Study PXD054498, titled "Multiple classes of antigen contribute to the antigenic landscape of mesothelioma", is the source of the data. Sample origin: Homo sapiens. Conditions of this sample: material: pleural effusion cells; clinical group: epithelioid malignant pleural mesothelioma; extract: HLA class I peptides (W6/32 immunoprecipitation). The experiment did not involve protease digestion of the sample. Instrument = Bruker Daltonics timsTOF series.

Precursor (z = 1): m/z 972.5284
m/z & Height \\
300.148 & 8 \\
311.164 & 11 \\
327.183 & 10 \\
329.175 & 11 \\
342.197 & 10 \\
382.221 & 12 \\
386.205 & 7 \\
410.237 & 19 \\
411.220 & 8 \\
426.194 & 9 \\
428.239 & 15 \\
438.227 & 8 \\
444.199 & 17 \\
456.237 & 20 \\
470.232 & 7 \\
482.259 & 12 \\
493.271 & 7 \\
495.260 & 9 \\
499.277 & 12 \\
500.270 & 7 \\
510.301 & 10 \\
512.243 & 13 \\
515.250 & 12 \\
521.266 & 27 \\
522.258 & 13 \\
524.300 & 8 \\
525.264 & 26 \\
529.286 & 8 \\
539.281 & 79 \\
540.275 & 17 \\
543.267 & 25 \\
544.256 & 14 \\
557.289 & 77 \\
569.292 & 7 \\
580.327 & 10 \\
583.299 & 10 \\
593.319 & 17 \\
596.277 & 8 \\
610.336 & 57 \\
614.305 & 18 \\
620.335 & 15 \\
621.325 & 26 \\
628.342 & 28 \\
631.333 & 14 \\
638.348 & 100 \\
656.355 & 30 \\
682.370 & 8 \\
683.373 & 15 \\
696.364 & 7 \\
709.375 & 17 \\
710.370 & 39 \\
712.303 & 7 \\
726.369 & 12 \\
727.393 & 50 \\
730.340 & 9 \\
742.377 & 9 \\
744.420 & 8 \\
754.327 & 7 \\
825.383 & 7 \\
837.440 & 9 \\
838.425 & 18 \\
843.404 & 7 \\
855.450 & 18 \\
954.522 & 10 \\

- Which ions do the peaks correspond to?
  y6 (631.333); y7 (744.420); b3 (342.197); b4 (456.237); b5 (557.289); b6 (656.355); b7 (727.393); b8 (855.450); y5-H2O (499.277); y5-NH3 (500.270); y6-NH3 (614.305); b4-H2O (438.227); b5-H2O (539.281); b6-H2O (638.348); b7-H2O (709.375); b7-NH3 (710.370); b8-H2O (837.440); b8-NH3 (838.425); a5 (529.286); parent-H2O (954.522); internal INT-H2O (311.164); internal INT (329.175); internal NTVA (386.205); b5-H2O 13C (540.275)

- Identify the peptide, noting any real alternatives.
  1) EVINTVAQV	0.99

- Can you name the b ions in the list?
  b3, b4, b5, b6, b7 and b8.